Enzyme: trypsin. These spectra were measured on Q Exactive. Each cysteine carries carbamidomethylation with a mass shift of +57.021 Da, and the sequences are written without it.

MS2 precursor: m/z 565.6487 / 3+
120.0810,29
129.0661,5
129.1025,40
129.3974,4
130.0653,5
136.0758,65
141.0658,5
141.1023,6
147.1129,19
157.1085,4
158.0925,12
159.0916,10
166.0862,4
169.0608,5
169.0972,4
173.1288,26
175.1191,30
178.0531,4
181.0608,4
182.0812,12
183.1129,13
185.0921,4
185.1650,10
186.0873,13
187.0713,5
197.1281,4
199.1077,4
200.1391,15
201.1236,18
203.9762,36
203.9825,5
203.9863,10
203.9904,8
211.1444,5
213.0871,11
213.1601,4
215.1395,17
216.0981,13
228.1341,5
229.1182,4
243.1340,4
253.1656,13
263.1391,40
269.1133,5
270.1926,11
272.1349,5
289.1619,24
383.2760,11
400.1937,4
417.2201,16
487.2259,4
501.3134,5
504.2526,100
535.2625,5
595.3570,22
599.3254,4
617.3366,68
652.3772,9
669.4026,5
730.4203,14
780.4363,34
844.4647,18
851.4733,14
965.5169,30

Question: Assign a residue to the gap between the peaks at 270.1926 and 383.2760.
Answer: A gap of 113.0834 fits leucine or isoleucine (L/I), residue mass 113.0841.

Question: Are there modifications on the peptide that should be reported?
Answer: No, nothing to report.

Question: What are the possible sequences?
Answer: LRLPDGQANLLSQGGR
Confidence: confident, 99%

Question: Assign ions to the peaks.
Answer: 157.1085 -> y1-H2O, 158.0925 -> y1-NH3, 173.1288 -> int. LS-CO, 175.1191 -> y1, 183.1129 -> int. LS-H2O, 185.0921 -> int. PD-CO, 186.0873 -> int. GQ, 200.1391 -> int. NL-CO, 201.1236 -> int. LS, 211.1444 -> int. LP, 213.0871 -> int. PD, 216.0981 -> int. SQ, 228.1341 -> int. NL, 253.1656 -> b2-NH3, 270.1926 -> b2, 272.1349 -> y3-NH3, 289.1619 -> y3, 383.2760 -> b3, 400.1937 -> y4-NH3, 417.2201 -> y4, 487.2259 -> y5-NH3, 504.2526 -> y5, 595.3570 -> b5, 599.3254 -> y6-H2O, 617.3366 -> y6, 652.3772 -> b6, 730.4203 -> y7, 780.4363 -> b7, 844.4647 -> y8, 851.4733 -> b8, 965.5169 -> b9

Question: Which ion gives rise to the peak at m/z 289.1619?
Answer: Peak m/z 289.1619 -> y3: the last 3 residues (GGR), charge 1+.

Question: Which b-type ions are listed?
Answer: b2, b3, b5, b6, b7, b8 and b9.

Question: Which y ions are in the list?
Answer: y1, y3, y4, y5, y6, y7 and y8.

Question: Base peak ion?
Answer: The peak at m/z 504.2526 is y5: the last 5 residues (SQGGR), charge 1+.